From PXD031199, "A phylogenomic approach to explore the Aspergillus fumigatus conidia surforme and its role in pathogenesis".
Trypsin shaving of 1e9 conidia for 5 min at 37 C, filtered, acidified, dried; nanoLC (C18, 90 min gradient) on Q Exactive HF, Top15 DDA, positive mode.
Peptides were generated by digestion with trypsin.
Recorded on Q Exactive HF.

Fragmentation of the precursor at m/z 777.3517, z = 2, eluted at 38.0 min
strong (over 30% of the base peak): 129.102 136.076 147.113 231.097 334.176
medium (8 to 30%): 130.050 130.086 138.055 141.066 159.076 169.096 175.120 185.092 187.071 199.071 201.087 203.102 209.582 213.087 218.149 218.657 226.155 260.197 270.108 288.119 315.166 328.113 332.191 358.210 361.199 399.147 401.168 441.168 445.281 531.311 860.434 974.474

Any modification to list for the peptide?
No, nothing to report.

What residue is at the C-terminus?
K (lysine).

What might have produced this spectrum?
ADTEYNAEEAAEIK
Certainty: confident

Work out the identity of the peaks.
129.102 is y1-H2O; 130.086 is y1-NH3; 136.076 is immonium Y; 147.113 is y1; 159.076 is a2; 187.071 is b2; 260.197 is y2; 270.108 is b3-H2O; 288.119 is b3; 399.147 is b4-H2O; 401.168 is internal-AEEA; 531.311 is y5; 860.434 is y8; 974.474 is y9

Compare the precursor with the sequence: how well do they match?
The theoretical value, m/z 777.3519, yields a relative error of -0.3 ppm.

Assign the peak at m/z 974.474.
The signal at m/z 974.474 is annotated y9: the last 9 residues (NAEEAAEIK), charge 1+.